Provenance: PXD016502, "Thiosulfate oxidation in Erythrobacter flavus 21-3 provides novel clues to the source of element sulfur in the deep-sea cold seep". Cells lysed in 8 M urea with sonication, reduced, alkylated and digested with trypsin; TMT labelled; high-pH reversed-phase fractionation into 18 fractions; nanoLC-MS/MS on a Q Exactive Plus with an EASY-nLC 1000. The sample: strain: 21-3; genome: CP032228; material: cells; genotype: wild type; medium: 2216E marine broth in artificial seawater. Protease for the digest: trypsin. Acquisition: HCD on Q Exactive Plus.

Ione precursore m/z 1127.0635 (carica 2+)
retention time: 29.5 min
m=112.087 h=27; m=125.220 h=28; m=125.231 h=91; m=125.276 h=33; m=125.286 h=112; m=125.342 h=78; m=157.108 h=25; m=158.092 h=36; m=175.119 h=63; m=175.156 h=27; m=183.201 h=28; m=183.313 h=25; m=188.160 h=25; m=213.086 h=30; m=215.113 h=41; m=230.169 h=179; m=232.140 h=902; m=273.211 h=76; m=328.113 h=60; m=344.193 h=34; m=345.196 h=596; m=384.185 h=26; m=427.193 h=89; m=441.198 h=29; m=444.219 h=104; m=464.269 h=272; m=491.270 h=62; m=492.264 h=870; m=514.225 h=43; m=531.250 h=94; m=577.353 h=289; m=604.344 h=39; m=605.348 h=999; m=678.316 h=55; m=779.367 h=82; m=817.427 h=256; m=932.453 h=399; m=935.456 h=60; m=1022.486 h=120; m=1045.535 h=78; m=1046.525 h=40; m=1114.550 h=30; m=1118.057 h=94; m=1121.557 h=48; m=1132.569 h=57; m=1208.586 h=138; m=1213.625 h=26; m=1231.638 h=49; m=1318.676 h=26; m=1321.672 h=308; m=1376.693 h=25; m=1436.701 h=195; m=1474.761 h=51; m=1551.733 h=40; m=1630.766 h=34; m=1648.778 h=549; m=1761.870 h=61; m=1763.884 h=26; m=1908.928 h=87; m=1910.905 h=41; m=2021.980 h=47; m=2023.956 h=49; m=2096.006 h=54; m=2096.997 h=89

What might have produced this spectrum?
{"[TMT6plex]-DFLPDDISVSGVTFSPDGR": 0.99}

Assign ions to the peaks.
- y1, 175.119
- y2, 232.140
- y4, 444.219
- y5, 531.250
- y6, 678.316
- y7, 779.367
- y9, 935.456
- y10, 1022.486
- y11, 1121.557
- y12, 1208.586
- y13, 1321.672
- y14, 1436.701
- y15, 1551.733
- y16, 1648.778
- y17, 1761.870
- y18, 1908.928
- b1, 345.196
- b2, 492.264
- b3, 605.348
- b5, 817.427
- b6, 932.453
- b7, 1045.535
- b8, 1132.569
- b9, 1231.638
- b10, 1318.676
- b12, 1474.761
- b17, 2021.980
- y1-18, 157.108
- y1-17, 158.092
- y2-17, 215.113
- y4-17, 427.193
- y5-17, 514.225
- y16-18, 1630.766
- b8-18, 1114.550
- b9-18, 1213.625
- a2, 464.269
- a3, 577.353
- prec-18^2, 1118.057
- internal PD, 213.086
- internal PDD, 328.113
- internal LPDD, 441.198
- R-17 immonium, 112.087
- intact tag, 230.169

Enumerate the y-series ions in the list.
y1, y2, y4, y5, y6, y7, y9, y10, y11, y12, y13, y14, y15, y16, y17 and y18.

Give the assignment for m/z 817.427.
The ion at m/z 817.427 is b5, corresponding to the first 5 residues (DFLPD), charge 1+.